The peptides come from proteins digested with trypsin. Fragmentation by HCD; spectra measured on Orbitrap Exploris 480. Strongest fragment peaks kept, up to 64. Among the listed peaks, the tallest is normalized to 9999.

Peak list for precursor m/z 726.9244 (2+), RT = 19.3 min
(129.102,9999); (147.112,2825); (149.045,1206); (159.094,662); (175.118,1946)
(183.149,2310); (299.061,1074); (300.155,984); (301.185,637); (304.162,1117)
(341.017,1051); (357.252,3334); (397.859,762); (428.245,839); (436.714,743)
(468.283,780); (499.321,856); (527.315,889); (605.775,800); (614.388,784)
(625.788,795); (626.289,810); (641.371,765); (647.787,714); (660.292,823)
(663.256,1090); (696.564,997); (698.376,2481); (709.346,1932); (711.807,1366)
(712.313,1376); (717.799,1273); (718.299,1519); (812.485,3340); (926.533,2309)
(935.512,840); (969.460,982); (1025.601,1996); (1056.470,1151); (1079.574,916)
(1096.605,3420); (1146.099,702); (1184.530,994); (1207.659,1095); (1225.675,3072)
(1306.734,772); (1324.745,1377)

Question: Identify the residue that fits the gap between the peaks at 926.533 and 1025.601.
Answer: Gap of 99.068 observed, consistent with residue mass 99.068 for valine (V).

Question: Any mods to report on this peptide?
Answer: Modifications to report: none.

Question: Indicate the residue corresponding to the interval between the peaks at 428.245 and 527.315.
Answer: That is a gap of 99.070, so it matches valine (V) (residue mass 99.068).

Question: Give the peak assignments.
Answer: [(129.102, "y(1)-H2O+"), (147.112, "y(1)+"), (300.155, "int(VEA)"), (357.252, "y(3)+"), (428.245, "b(4)+"), (468.283, "y(4)-H2O+"), (499.321, "a(5)+"), (527.315, "b(5)+"), (614.388, "y(5)+"), (641.371, "b(6)+"), (812.485, "y(7)+"), (926.533, "y(8)+"), (1025.601, "y(9)+"), (1079.574, "b(10)-NH3+"), (1096.605, "b(10)+"), (1207.659, "y(11)-H2O+"), (1225.675, "y(11)+"), (1306.734, "b(12)+"), (1324.745, "y(12)+")]

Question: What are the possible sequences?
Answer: KVEAVNPTKEPLK 99%